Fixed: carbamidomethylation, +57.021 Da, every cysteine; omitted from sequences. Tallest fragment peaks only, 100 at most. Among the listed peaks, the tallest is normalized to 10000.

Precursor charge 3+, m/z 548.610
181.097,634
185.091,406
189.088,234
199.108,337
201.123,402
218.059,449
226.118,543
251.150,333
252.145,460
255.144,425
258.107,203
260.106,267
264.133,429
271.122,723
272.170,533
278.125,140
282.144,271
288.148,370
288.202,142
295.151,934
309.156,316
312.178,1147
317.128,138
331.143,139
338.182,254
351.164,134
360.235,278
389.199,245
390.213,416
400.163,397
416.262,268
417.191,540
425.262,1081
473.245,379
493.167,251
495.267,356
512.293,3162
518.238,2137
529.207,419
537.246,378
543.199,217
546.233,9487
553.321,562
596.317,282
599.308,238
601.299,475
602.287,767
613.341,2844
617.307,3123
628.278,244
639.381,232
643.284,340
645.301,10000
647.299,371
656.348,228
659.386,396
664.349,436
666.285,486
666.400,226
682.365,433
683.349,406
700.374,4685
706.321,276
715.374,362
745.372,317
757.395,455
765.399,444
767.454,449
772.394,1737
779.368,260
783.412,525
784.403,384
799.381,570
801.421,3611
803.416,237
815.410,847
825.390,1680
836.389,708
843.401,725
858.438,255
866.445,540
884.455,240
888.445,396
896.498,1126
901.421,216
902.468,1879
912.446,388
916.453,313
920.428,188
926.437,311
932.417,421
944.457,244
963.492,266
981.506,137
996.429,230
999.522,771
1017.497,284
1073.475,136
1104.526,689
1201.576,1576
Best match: MREEVPTTSTSLHR, probability 99%
PTMs: none
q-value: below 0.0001
Protein match: Uncharacterized protein (LMXM_32_0110, E9B3I8)
Location: 23-36
Protein's organism: Leishmania mexicana
Order taken from the database: M1-R2, H13-R14
Labelled peaks:
| m/z | ion |
|---|---|
| 645.301 | b5 |
| 546.233 | b4 |
| 700.374 | y6 |
| 801.421 | y7 |
| 512.293 | y4 |
| 617.307 | a5 |
| 613.341 | y5 |
| 518.238 | a4 |
| 902.468 | y8 |
| 825.390 | b7-H2O |
| 312.178 | y2 |
| 425.262 | y3 |
| 295.151 | y2-NH3 |
| 815.410 | a7 |
| 999.522 | y9 |
| 843.401 | b7 |
| 271.122 | b2-NH3 |
| 181.097 | PT-H2O internal |
| 417.191 | b3 |
| 783.412 | y7-H2O |
| 682.365 | y6-H2O |
| 529.207 | b4-NH3 |
| 683.349 | y6-NH3 |
| 201.123 | SL internal |
| 400.163 | b3-NH3 |
| 288.148 | b2 |
| 495.267 | y4-NH3 |
| 199.108 | PT internal |
| 251.150 | LH internal |
| 916.453 | a8 |
| 926.437 | b8-H2O |
| 596.317 | y5-NH3 |
| 338.182 | SLH internal |
| 389.199 | a3 |
| 944.457 | b8 |
| 628.278 | b5-NH3 |
| 884.455 | y8-H2O |
| 189.088 | TS internal |
| 981.506 | y9-H2O |

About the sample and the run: The biological source of the sample is Leishmania mexicana MHOM/GT/2001/U1103. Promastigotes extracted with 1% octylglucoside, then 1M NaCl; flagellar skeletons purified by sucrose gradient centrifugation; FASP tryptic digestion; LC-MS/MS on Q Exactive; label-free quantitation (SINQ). Proteins were digested with trypsin. MS/MS on Q Exactive, fragmentation by HCD.